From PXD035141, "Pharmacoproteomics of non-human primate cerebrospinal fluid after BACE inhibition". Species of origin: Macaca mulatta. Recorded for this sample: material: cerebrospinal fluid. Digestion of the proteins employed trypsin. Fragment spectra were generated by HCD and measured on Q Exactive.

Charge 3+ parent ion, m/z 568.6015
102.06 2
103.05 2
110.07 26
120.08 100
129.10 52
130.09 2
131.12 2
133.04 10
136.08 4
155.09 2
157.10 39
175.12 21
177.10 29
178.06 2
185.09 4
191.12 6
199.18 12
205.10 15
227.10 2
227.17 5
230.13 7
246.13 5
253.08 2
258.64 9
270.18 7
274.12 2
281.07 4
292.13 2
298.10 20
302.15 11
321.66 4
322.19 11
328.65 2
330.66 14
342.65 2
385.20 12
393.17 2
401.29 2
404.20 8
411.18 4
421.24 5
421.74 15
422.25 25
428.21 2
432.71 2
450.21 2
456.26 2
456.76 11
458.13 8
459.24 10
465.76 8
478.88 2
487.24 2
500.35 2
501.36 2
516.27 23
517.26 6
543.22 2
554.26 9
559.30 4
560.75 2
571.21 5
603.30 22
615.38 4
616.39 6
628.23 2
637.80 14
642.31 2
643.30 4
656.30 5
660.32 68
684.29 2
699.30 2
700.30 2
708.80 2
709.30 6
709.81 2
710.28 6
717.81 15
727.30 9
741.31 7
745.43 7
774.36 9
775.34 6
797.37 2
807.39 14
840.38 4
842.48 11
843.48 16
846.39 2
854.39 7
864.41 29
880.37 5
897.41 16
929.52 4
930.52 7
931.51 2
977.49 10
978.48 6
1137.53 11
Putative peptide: (carb)-LLC(cam)HC(cam)LGFGSGHFR [very likely]
Modifications: carbamylation on the N-terminus, carbamidomethylation on C3 and carbamidomethylation on C5
Intensity explained: 71%
Observed mass: 1702.783 Da
Annotated peaks:
- 120.08: imm(F)
- 660.32: y6
- 129.10: a1
- 157.10: b1
- 864.41: y8
- 177.10: internal GF-CO
- 110.07: imm(H)
- 516.27: y4
- 603.30: y5
- 175.12: y1
- 298.10: internal C(cam)H
- 897.41: b7
- 717.81: y12(2+)
- 205.10: internal GF
- 637.80: y11(2+)
- 330.66: y6(2+)
- 807.39: y7
- 322.19: y2
- 1137.53: y10
- 302.15: y5(2+)
- 133.04: imm(C(cam))
- 459.24: y3
- 977.49: y9
- 258.64: y4(2+)
- 774.36: y13(2+)
- 727.30: b5
- 458.13: internal C(cam)HC(cam)
- 404.20: y7(2+)
- 230.13: y3(2+)
- 270.18: b2
- 246.13: internal LC(cam)-CO
- 571.21: internal LC(cam)HC(cam)
- 411.18: internal LC(cam)H
- 840.38: b6
- 321.66: y6-H2O(2+)
- 643.30: y6-NH3
- 292.13: internal FGS
- 478.88: y12(3+)
- 432.71: y8(2+)
- 560.75: y10-NH3(2+)
- 274.12: internal LC(cam)
- 642.31: y6-H2O
- 846.39: y8-H2O
- 699.30: a5
- 708.80: y12-H2O(2+)